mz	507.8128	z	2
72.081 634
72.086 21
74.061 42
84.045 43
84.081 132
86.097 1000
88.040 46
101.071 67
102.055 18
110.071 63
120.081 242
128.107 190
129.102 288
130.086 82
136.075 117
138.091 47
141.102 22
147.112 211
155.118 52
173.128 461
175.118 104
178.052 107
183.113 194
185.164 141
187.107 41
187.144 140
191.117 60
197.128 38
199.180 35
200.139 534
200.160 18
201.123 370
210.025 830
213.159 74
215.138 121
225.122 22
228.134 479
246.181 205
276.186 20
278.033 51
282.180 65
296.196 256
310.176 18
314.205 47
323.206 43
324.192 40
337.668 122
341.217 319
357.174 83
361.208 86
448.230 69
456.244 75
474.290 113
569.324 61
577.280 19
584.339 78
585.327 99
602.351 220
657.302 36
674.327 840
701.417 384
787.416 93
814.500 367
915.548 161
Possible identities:
  VTLVQLDVK (confident)
Mods: none; Molecular formula: C46H83N11O14; Calculated mass: 1013.6121 Da; Precursor mass error: -1.0 ppm; Bond coverage: 8 of 8; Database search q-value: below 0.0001; Source protein: Trifunctional purine biosynthetic protein adenosine-3 (A0A7M7G3M4); Organism: Nasonia vitripennis; Measured neutral mass: 1013.611 Da; Order not fixed by the main ion series: none
Fragment annotation: 72.081 is imm. V, 74.061 is imm. T, 84.045 is imm. Q-NH3, 84.081 is imm. K-NH3, 86.097 is imm. L/I, 88.040 is imm. D, 101.071 is imm. Q, 129.102 is y1-H2O, 130.086 is y1-NH3, 147.112 is y1, 173.128 is a2, 183.113 is b2-H2O, 185.164 is internal-LV-CO, 187.144 is internal-TL-CO, 197.128 is internal-TL-H2O, 200.139 is internal-VQ-CO, 201.123 is b2, 213.159 is internal-LV, 215.138 is internal-TL, 228.134 is internal-VQ, 246.181 is y2, 296.196 is b3-H2O, 314.205 is b3, 341.217 is internal-LVQ, 357.174 is internal-QLD, 361.208 is y3, 456.244 is internal-VQLD, 474.290 is y4, 584.339 is y5-H2O, 585.327 is y5-NH3, 602.351 is y5, 701.417 is y6, 814.500 is y7, 915.548 is y8

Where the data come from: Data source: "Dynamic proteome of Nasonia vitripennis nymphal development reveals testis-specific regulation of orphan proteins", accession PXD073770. The sample under study is from Nasonia vitripennis. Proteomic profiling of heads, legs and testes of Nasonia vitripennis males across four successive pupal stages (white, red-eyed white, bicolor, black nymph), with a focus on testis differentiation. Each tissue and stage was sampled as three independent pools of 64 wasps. Proteolysis: trypsin. The instrument used was Q Exactive HF.